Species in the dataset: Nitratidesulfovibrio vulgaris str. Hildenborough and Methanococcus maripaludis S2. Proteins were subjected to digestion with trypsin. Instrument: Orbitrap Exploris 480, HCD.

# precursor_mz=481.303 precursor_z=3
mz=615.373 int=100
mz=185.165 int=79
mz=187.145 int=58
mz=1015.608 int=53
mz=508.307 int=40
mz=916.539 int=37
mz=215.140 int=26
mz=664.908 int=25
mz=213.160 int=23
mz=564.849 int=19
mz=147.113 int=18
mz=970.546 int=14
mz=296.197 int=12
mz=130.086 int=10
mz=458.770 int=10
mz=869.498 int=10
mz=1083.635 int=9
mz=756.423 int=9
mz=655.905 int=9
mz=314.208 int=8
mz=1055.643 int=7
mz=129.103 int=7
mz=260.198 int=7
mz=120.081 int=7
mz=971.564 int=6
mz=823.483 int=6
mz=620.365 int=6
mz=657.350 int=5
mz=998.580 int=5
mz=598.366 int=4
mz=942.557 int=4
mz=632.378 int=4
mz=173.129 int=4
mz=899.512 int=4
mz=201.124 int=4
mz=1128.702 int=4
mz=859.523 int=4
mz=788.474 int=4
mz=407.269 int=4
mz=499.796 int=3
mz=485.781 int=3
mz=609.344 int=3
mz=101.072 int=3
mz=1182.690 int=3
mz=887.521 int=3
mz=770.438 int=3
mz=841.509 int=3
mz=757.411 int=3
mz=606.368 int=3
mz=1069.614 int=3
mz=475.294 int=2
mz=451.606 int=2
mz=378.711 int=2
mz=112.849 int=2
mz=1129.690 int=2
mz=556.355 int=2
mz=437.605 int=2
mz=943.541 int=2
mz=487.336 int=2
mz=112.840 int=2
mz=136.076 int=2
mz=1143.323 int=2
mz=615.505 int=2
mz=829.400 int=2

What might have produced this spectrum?
IVTIVGARPQFIK, probability 0.99

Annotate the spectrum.
101.072 -> Imm-Q; 120.081 -> Imm-F; 129.103 -> y1-H2O; 130.086 -> y1-NH3; 147.113 -> y1; 173.129 -> internal VT-CO; 185.165 -> a2; 187.145 -> internal TI-CO; 201.124 -> internal VT; 213.160 -> b2; 215.140 -> internal TI; 260.198 -> y2; 296.197 -> b3-H2O; 314.208 -> b3; 407.269 -> y3; 458.770 -> y8++; 475.294 -> parent-H2O+++; 499.796 -> y9-NH3++; 508.307 -> y9++; 564.849 -> y10++; 606.368 -> y11-H2O++; 615.373 -> y11++; 632.378 -> y5; 655.905 -> y12-H2O++; 664.908 -> y12++; 788.474 -> y6; 859.523 -> y7; 899.512 -> y8-NH3; 916.539 -> y8; 998.580 -> y9-NH3; 1015.608 -> y9; 1128.702 -> y10

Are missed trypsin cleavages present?
None were missed.

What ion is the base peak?
Ion y11++ is the peak at m/z 615.373: the last 11 residues (TIVGARPQFIK), charge 2+.

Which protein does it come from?
UDP-N-acetylglucosamine 2-epimerase homolog (MMP0357, Q6M0B4, Methanococcus maripaludis), residues 3 to 15.

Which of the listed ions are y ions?
y1, y2, y3, y5, y6, y7, y8, y9, y10, y11 and y12.